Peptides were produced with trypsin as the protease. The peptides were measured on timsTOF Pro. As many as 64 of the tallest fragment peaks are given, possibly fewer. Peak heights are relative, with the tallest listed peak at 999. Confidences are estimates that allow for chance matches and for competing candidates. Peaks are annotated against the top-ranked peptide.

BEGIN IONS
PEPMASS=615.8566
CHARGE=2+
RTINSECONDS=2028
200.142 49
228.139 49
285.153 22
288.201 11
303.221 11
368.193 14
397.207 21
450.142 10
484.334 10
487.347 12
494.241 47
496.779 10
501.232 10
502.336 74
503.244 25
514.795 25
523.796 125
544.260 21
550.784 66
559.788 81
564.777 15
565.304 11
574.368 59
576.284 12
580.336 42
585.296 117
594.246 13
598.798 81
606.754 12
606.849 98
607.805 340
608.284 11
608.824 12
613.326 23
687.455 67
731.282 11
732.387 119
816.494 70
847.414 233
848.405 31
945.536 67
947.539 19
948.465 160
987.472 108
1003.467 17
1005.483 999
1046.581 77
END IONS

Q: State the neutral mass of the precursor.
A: It is 1229.699 Da, since (m/z − 1.00728) × 2 gives that value.

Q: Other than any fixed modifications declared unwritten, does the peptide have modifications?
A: No modification to report.

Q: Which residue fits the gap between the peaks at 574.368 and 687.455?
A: Gap of 113.087 observed, consistent with residue mass 113.084 for leucine or isoleucine (L/I).

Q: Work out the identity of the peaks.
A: {"397.21": "b4-H2O+", "514.80": "y9-H2O++", "523.80": "y9++", "544.26": "b5+", "574.37": "y5+", "580.34": "y10++", "606.85": "precursor-H2O++", "687.46": "y6+", "816.49": "y7+", "945.54": "y8+", "1046.58": "y9+"}

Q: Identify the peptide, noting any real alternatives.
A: {"ALTEELSALKR": "high"}

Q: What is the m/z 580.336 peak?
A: The peak at m/z 580.336 is y10++: the last 10 residues (LTEELSALKR), charge 2+.

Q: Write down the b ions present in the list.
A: b5.